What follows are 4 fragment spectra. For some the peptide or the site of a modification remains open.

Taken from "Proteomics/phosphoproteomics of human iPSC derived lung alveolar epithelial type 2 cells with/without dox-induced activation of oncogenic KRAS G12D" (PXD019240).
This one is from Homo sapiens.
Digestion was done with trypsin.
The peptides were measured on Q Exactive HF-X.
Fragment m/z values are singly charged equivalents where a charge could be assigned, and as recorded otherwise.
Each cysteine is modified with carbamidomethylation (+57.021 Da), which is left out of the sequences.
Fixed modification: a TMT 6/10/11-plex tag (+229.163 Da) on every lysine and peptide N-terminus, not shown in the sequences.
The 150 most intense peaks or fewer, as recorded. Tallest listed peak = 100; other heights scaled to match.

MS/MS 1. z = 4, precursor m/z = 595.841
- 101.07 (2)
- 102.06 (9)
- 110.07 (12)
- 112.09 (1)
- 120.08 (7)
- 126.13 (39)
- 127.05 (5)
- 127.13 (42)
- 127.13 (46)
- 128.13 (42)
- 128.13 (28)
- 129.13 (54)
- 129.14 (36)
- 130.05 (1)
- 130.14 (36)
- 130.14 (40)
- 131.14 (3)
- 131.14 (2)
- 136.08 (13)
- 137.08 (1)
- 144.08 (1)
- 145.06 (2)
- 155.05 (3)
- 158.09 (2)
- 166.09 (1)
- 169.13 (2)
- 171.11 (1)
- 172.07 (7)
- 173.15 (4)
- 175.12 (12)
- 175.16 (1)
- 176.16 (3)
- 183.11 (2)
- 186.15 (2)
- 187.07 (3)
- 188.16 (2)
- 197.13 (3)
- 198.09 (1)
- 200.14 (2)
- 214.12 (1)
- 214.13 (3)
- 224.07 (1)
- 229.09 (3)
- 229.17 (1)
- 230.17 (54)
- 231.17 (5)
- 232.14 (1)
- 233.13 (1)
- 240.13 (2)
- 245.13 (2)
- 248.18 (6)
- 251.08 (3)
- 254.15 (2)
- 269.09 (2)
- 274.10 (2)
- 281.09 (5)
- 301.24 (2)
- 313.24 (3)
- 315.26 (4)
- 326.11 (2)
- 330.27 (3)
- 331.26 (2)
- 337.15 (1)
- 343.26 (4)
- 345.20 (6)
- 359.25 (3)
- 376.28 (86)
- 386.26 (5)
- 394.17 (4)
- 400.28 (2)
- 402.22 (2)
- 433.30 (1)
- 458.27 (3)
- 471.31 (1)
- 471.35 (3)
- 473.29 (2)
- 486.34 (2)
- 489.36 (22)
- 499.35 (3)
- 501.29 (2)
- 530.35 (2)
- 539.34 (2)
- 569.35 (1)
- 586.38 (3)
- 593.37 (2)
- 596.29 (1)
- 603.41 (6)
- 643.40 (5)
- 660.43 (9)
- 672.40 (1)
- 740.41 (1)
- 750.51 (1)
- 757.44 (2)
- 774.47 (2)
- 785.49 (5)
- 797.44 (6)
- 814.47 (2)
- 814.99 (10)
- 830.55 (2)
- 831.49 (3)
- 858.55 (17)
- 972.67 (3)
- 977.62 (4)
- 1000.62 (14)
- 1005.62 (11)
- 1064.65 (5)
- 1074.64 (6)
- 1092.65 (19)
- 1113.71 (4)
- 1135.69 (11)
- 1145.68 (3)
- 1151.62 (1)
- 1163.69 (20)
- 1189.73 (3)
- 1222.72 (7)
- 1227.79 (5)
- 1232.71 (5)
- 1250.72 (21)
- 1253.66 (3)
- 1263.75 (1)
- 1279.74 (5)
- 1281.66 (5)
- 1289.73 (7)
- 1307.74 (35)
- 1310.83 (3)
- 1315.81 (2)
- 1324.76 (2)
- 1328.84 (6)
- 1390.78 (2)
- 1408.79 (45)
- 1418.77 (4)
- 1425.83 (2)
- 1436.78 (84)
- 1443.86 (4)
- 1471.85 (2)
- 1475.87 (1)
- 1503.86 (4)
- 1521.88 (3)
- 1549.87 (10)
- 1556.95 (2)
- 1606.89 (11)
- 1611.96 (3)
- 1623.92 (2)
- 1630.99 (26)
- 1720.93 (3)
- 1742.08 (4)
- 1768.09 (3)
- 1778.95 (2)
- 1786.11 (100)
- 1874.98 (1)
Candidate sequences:
1. DGVKFSASGELGNGNIK: 99%
Chemical formula: C96[13C]12H177N24[15N]3O32 | Intensity explained: 71% | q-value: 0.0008
Marked peaks: imm. E at 102.06; imm. F at 120.08; tag reporter at 126.13; int(SG-H2O) at 127.05; tag reporter at 127.13; tag reporter at 127.13; tag reporter at 128.13; tag reporter at 128.13; tag reporter at 129.13; tag reporter at 129.14; tag reporter at 130.14; tag reporter at 130.14; tag reporter at 131.14; tag reporter at 131.14; int(GN-CO) at 144.08; int(SG) at 145.06; int(LG) at 171.11; int(GN) at 172.07; int(GE) at 187.07; int(GNG) at 229.09; cleaved tag at 230.17; cleaved tag+i at 231.17; int(SGE) at 274.10; b1 at 345.20; y1-NH3 at 359.25; y1 at 376.28; b2 at 402.22; y2-H2O at 471.35; a3 at 473.29; y2 at 489.36; b3 at 501.29; y3-NH3 at 586.38; y3 at 603.41; y4-NH3 at 643.40; y4 at 660.43; y5-NH3 at 757.44; y5 at 774.47; y6-NH3 at 814.47; a4 at 830.55; y6 at 831.49; b4 at 858.55; a5 at 977.62; b5 at 1005.62; a6 at 1064.65; b6-H2O at 1074.64; b6 at 1092.65; a7 at 1135.69; b7-H2O at 1145.68; b7 at 1163.69; a8 at 1222.72; b8-H2O at 1232.71; b8 at 1250.72; a9 at 1279.74; b9-H2O at 1289.73; b9 at 1307.74; a10 at 1408.79; b10-H2O at 1418.77; b10 at 1436.78; a11 at 1521.88; b11 at 1549.87; b12 at 1606.89; b13 at 1720.93; b15-NH3 at 1874.98

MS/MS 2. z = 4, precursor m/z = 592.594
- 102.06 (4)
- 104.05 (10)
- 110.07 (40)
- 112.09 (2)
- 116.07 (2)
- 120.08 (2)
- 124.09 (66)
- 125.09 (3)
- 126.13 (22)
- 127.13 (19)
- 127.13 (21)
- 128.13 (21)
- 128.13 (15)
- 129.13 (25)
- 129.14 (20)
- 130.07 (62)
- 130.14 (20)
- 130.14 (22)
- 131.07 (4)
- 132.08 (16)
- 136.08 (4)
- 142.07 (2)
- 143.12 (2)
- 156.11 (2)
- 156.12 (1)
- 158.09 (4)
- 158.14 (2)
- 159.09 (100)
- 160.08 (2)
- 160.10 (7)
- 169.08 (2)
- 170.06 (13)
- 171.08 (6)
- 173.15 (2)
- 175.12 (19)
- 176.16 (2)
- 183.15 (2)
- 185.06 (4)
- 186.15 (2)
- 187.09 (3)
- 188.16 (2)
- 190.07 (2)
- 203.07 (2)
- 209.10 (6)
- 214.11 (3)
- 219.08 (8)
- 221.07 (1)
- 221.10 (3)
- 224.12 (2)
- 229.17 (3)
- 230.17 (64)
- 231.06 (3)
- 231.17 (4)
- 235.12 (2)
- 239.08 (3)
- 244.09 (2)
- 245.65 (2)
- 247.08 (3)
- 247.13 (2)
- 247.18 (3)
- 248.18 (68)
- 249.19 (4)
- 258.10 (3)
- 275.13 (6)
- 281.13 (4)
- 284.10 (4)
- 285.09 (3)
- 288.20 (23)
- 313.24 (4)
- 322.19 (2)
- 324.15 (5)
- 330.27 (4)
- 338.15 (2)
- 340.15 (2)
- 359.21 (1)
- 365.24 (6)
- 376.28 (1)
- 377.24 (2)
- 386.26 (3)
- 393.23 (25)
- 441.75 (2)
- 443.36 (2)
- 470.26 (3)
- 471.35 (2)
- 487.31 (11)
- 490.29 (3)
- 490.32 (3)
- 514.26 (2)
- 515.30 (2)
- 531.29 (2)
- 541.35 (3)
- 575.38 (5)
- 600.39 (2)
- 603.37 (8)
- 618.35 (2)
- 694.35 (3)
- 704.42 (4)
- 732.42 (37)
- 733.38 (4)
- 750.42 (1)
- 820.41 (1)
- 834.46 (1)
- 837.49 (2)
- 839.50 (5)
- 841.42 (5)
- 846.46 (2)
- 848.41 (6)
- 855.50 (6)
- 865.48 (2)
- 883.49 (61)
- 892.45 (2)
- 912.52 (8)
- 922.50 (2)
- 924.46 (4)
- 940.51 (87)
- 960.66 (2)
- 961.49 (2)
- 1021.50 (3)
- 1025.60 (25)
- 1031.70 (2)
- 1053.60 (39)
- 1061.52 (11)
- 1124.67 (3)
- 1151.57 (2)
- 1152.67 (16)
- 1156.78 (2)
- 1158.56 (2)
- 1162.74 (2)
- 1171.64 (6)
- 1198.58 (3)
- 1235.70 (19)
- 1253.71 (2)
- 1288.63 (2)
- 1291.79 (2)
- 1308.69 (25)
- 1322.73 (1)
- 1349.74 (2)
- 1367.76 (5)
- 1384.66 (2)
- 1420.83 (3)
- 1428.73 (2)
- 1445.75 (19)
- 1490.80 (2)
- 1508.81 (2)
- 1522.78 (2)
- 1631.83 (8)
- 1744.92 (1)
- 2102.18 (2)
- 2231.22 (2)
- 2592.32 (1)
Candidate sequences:
1. FLQDTIEEMALKNK: 50%
Marked peaks: imm. E at 102.06; imm. M at 104.05; imm. F at 120.08; tag reporter at 126.13; tag reporter at 127.13; tag reporter at 127.13; tag reporter at 128.13; tag reporter at 128.13; tag reporter at 129.13; tag reporter at 129.14; tag reporter at 130.14; tag reporter at 130.14; cleaved tag at 230.17; cleaved tag+i at 231.17; y1 at 376.28; b1 at 377.24; b2 at 490.32; b5 at 834.46; y4 at 960.66; y5 at 1031.70; y6 at 1162.74; y7 at 1291.79; y8 at 1420.83

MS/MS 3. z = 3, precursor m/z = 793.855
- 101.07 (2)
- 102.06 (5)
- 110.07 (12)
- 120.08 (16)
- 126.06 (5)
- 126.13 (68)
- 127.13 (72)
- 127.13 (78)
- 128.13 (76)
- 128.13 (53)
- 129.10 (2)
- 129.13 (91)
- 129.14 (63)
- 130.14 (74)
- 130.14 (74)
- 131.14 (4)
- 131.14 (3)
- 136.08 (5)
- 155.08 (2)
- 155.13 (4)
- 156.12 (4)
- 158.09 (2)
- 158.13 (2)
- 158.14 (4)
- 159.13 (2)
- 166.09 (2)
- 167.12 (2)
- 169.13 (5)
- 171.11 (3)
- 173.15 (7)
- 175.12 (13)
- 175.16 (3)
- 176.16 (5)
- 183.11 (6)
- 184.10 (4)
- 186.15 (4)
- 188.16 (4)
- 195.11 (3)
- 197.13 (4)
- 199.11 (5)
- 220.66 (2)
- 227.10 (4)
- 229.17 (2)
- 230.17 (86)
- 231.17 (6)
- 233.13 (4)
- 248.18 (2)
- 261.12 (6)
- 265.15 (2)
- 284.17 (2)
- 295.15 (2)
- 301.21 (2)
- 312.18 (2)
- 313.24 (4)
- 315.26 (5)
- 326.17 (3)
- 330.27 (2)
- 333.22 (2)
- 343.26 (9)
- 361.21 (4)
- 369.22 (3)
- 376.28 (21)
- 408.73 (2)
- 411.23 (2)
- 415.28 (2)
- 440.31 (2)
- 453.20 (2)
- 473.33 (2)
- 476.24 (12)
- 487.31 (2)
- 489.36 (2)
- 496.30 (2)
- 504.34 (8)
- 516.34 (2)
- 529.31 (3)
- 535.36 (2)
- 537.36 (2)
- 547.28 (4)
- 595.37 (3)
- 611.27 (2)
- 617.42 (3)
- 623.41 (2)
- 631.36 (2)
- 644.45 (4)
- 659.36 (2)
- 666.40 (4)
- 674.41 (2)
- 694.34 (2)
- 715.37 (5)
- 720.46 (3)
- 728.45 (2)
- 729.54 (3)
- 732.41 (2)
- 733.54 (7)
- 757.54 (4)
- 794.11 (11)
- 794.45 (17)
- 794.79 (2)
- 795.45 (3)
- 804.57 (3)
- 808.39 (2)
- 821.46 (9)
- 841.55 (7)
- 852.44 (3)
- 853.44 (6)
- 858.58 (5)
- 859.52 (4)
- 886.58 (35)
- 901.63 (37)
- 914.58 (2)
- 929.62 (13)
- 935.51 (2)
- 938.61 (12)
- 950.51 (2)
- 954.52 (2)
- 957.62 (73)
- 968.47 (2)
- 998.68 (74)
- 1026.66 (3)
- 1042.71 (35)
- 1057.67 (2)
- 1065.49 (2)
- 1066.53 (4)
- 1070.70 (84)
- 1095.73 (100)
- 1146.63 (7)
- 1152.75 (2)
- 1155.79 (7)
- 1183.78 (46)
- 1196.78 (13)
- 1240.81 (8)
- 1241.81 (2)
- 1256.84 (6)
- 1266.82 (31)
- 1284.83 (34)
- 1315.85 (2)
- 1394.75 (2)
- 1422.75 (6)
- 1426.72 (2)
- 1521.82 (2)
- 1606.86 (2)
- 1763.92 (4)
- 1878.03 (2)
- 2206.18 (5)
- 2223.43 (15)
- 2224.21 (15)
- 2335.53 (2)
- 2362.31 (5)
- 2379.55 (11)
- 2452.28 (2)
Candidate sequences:
1. GKLEAIITPPPAKK: 99%
Chemical formula: C100[13C]16H199N21[15N]4O26 | Intensity explained: 76% | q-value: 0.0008
Marked peaks: imm. E at 102.06; tag reporter at 126.13; tag reporter at 127.13; tag reporter at 127.13; tag reporter at 128.13; tag reporter at 128.13; tag reporter at 129.13; tag reporter at 129.14; tag reporter at 130.14; tag reporter at 130.14; tag reporter at 131.14; tag reporter at 131.14; int(PP-CO) at 167.12; int(TP-CO) at 171.11; int(PP) at 195.11; int(TP) at 199.11; cleaved tag at 230.17; cleaved tag+i at 231.17; y1 at 376.28; int(PPAK) at 623.41; b2 at 644.45; int(PPPAK) at 720.46; a3 at 729.54; y2 at 733.54; b3 at 757.54; y3 at 804.57; a4 at 858.58; b4 at 886.58; y4 at 901.63; a5 at 929.62; b5 at 957.62; y5 at 998.68; a6 at 1042.71; b6 at 1070.70; y6 at 1095.73; a7 at 1155.79; b7 at 1183.78; y7 at 1196.78; a8 at 1256.84; b8-H2O at 1266.82; b8 at 1284.83; precursor at 2379.55

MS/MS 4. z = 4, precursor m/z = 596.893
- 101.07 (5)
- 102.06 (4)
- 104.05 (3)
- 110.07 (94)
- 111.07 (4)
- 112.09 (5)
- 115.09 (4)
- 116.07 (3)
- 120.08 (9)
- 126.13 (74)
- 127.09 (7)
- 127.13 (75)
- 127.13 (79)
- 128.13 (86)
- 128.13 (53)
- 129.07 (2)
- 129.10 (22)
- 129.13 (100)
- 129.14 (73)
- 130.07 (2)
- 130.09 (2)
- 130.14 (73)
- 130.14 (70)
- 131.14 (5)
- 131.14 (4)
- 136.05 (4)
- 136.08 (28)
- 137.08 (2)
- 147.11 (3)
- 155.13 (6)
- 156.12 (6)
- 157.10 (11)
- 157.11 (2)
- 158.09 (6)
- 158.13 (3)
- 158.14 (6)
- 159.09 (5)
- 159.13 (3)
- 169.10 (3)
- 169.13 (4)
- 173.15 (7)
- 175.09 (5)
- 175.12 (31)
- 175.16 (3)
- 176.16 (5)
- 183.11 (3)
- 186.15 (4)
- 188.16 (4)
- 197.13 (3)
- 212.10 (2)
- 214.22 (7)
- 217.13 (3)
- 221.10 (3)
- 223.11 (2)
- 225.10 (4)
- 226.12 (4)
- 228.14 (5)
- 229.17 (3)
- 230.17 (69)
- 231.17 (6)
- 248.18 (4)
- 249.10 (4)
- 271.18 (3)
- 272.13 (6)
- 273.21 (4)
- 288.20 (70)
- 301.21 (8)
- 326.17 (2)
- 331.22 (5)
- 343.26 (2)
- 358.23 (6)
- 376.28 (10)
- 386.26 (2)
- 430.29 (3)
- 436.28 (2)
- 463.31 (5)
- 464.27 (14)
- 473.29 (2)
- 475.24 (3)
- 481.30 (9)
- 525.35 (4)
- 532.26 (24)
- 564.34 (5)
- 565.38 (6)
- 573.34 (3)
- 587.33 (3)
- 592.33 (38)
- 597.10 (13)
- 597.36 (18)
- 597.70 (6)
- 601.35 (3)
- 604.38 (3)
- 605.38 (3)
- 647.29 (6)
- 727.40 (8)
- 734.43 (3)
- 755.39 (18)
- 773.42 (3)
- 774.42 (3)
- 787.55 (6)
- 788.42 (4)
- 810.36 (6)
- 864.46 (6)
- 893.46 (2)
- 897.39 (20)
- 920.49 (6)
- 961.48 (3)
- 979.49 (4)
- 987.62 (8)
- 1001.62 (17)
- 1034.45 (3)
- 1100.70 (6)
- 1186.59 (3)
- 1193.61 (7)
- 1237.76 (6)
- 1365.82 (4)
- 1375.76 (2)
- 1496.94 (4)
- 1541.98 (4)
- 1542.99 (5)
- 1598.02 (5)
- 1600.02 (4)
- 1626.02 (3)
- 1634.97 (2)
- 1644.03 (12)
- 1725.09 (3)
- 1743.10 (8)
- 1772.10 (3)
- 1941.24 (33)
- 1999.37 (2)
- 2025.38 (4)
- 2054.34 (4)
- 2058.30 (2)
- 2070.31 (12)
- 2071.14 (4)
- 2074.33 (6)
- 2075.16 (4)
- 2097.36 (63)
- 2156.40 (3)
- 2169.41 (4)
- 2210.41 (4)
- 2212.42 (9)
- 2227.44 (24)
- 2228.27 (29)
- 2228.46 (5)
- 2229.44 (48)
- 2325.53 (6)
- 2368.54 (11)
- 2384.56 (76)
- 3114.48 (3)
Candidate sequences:
1. TVKPGKVINKDLR: 90%
Chemical formula: C97[13C]16H198N24[15N]4O26 | Intensity explained: 53% | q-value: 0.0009
Marked peaks: imm. R-NH3 at 112.09; tag reporter at 126.13; tag reporter at 127.13; tag reporter at 127.13; tag reporter at 128.13; tag reporter at 128.13; tag reporter at 129.13; tag reporter at 129.14; tag reporter at 130.14; tag reporter at 130.14; tag reporter at 131.14; tag reporter at 131.14; y1-H2O at 157.11; y1-NH3 at 158.09; y1 at 175.12; cleaved tag at 230.17; cleaved tag+i at 231.17; y2-NH3 at 271.18; y2 at 288.20; b1 at 331.22; b2 at 430.29; b3 at 787.55; y6 at 987.62; y10 at 1598.02; y12 at 2054.34; b11 at 2097.36; precursor at 2384.56